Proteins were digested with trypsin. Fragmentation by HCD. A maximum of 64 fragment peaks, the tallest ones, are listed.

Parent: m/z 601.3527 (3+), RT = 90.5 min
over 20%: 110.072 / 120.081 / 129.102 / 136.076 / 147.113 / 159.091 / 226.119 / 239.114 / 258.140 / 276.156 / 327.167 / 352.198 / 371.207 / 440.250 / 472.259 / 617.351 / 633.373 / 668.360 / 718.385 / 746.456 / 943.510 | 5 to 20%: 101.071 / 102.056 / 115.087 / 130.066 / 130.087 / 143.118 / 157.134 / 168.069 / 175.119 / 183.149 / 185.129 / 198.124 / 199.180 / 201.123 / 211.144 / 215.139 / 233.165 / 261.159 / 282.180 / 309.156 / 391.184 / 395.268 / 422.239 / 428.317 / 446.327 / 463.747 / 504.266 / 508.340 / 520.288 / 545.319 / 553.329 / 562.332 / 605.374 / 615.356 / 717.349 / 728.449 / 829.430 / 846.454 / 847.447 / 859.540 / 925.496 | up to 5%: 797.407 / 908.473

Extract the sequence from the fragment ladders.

Converting the precursor at m/z 601.3527 (3+) to neutral mass gives 1801.036 Da.

In the y series, reading runs from the C-terminus and begins at water plus a proton (19.018):
y1 147.113: +128.095 = K
y2 276.156: +129.043 = possibly E
y3 391.184: +115.028 = D
y4 504.266: +113.082 = L/I
y5 617.351: +113.085 = L/I
y7 846.454: +229.103 = a gap that could be Q + T
y8 943.510: +97.056 = P
From the final y ion to the whole peptide (MH+): 858.53 = a gap, not read here

Reading the b ions from the N-terminus, with a proton (1.007) as the start:
b2 239.114: +238.107 = a gap that could be H + T
b3 352.198: +113.084 = L/I
b5 562.332: +210.134 = a gap that could be L/I + P
b6 633.373: +71.041 = A
b7 746.456: +113.083 = L/I
b8 859.540: +113.084 = L/I

These singly charged ions give only part of the sequence: [238.107 Da]L[210.134 Da]ALLP[229.103 Da]LLD[129.043 Da]K. L is written for L/I.

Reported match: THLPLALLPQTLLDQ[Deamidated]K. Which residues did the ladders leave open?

- TH: calculated 238.107, observed 238.107
- PL: calculated 210.137, observed 210.134
- QT: calculated 229.106, observed 229.103
- Q[Deamidated]: calculated 129.043, observed 129.043
The whole peptide comes to 1801.035 Da, against 1801.036 measured.

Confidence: 99%
Fragment matches: 101.07 -> immonium Q | 110.07 -> immonium H | 129.10 -> y1-H2O | 130.07 -> y2-NH3++ | 130.09 -> y1-NH3 | 147.11 -> y1 | 157.13 -> internal LA-CO | 183.15 -> internal LP-CO | 185.13 -> internal LA | 198.12 -> internal PQ-CO | 211.14 -> internal LP | 215.14 -> internal TL | 226.12 -> internal PQ | 239.11 -> b2 | 276.16 -> y2 | 282.18 -> internal PLA | 309.16 -> internal PQT-H2O | 327.17 -> internal PQT | 352.20 -> b3 | 391.18 -> y3 | 395.27 -> internal LPLA | 440.25 -> internal LPQT | 463.75 -> y8-NH3++ | 472.26 -> y8++ | 504.27 -> y4 | 520.29 -> y9-NH3++ | 562.33 -> b5 | 605.37 -> a6 | 615.36 -> b6-H2O | 617.35 -> y5 | 633.37 -> b6 | 668.36 -> internal PQTLLD | 728.45 -> b7-H2O | 746.46 -> b7 | 829.43 -> y7-NH3 | 846.45 -> y7 | 859.54 -> b8 | 925.50 -> y8-H2O | 943.51 -> y8